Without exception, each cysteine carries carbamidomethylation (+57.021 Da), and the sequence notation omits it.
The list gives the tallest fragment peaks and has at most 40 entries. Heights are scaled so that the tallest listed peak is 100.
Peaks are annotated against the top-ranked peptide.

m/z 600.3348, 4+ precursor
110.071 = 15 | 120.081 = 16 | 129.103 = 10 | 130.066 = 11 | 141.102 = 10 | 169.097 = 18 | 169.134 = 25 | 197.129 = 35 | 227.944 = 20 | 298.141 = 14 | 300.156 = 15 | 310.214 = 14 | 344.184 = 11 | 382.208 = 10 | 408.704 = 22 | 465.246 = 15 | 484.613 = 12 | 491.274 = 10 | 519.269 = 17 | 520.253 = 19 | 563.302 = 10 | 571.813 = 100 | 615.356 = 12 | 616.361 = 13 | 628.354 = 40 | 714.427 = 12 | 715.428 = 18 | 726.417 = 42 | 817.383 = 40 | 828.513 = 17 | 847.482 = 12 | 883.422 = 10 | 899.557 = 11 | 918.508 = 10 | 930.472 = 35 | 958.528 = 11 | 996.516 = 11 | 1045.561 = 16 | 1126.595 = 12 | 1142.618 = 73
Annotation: 571.813 is y10++; 1142.618 is y10+; 726.417 is y13++; 628.354 is y11++; 817.383 is b8-NH3+; 197.129 is PV internal; 930.472 is b9-NH3+; 169.134 is PV-CO internal; 408.704 is b8-H2O++; 520.253 is b5-NH3+; 169.097 is PA internal; 519.269 is b5-H2O+; 1045.561 is y9+; 110.071 is imm(H); 465.246 is b9-H2O++; 300.156 is GLE internal; 298.141 is PAE internal; 310.214 is LPV internal; 484.613 is y13+++; 847.482 is y15++; 1126.595 is b21++; 344.184 is b7-H2O++; 958.528 is y8+; 141.102 is PA-CO internal; 129.103 is y1-H2O+; 563.302 is b11-H2O++; 382.208 is b4-H2O+
Peptide call: QSLAHPAELPVLPSGLERDQIK
Est. probability: 0.90
Close rivals: none found
Mods: none; Formula: C106H176N30O33; Calculated mass: 2397.3016 Da; Precursor error: +3.5 ppm; Bond coverage: 7 of 21; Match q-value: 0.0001; From protein: Protein Shroom2 isoform X1 (Shroom2, A0AAX6RZ20); Organism: Heterocephalus glaber; Neutral mass: 2397.310 Da; Stretches of unproven order: Q1-A7, E8-L9, P10-V11, G15-I21

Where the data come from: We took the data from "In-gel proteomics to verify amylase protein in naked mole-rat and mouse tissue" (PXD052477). Species in the dataset: Mus musculus and Heterocephalus glaber. Conditions of this sample: extract: in-gel tryptic digest. Protease for the digest: trypsin. MS instrument: Orbitrap Exploris 480 | fragmentation: HCD.